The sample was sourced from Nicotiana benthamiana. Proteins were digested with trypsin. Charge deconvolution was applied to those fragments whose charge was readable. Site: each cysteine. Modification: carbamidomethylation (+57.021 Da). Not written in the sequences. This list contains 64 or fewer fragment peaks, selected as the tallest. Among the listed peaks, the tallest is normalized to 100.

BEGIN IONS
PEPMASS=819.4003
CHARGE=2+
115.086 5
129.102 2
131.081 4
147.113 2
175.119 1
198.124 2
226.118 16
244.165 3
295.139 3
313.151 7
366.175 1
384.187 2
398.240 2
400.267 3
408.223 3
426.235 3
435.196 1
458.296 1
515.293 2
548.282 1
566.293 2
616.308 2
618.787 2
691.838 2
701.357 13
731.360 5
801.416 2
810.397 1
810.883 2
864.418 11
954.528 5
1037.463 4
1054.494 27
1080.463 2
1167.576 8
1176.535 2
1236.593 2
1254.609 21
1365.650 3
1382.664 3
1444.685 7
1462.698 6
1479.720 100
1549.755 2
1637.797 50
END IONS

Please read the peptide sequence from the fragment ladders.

At charge 2+, a precursor m/z of 819.4003 gives a neutral mass of 1636.786 Da.

y series | from C-terminus | start H2O + H+ (19.018):
y1 147.113: +128.095 = K
y2 244.165: +97.052 = P
y3 400.267: +156.102 = R
y4 515.293: +115.026 = D
y? 701.357: +186.064 = a gap, perhaps W, or A + D, or E + G
y? 864.418: +163.061 = Y
y? 1054.494: +190.076 = W(+3.99)
y? 1167.576: +113.082 = L/I
y? 1254.609: +87.033 = S
y? 1382.664: +128.055 = Q
y? 1479.720: +97.056 = P
Going from the last y ion to the whole peptide (MH+): 158.07 = a gap, perhaps A + S, or G + T

Partial sequence: <158.07>PQSLW(kyn)Y<186.064>DRPK. Read L as L or I.

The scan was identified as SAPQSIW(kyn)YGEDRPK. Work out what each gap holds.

Gap 158.07 -> SA (158.069)
Gap 186.064 -> GE (186.064)
Peptide mass: 1636.785 Da (calculated).

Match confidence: 90%
Peaks accounted for: 129.102 = y1-H2O, 131.081 = a2, 147.113 = y1, 198.124 = internal PQ-CO, 226.118 = internal PQ, 244.165 = y2, 295.139 = internal PQS-H2O, 313.151 = internal PQS, 366.175 = b4-H2O, 384.187 = b4, 400.267 = y3, 426.235 = internal PQSI, 515.293 = y4, 566.293 = b6-H2O, 616.308 = internal PQSIW(kyn), 691.838 = y11++, 701.357 = y6, 731.360 = y12-H2O++, 810.397 = precursor-H2O++, 810.883 = precursor-NH3++, 864.418 = y7, 1037.463 = y8-NH3, 1054.494 = y8, 1167.576 = y9, 1236.593 = y10-H2O, 1254.609 = y10, 1365.650 = y11-NH3, 1382.664 = y11, 1462.698 = y12-NH3, 1479.720 = y12, 1637.797 = precursor